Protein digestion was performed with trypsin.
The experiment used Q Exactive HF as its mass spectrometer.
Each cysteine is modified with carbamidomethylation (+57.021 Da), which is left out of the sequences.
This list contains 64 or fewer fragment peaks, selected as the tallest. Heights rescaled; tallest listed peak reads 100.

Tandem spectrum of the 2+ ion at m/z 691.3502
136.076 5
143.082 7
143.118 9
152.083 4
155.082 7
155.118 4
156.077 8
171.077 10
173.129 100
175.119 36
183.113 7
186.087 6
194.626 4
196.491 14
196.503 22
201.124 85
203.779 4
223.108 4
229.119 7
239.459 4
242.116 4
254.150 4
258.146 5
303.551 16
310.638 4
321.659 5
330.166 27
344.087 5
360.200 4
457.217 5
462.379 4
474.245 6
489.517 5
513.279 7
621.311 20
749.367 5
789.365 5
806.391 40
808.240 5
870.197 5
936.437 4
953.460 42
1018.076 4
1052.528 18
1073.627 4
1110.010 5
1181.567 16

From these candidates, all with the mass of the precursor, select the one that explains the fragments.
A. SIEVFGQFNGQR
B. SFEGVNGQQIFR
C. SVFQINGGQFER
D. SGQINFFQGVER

A, namely SIEVFGQFNGQR. Matched b and y ions by option: 11 for A, 1 for B, 1 for C and 1 for D.

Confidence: 0.99
Ion assignments:
a2 173.129
b2 201.124
y8 953.460
y7 806.391
y1 175.119
b3 330.166
y5 621.311
y9 1052.528
y10 1181.567
int(EV) 229.119
b2-H2O 183.113
int(GQ) 186.087
y4 474.245
y7-NH3 789.365
y6 749.367
y4-NH3 457.217
y3 360.200
y8-NH3 936.437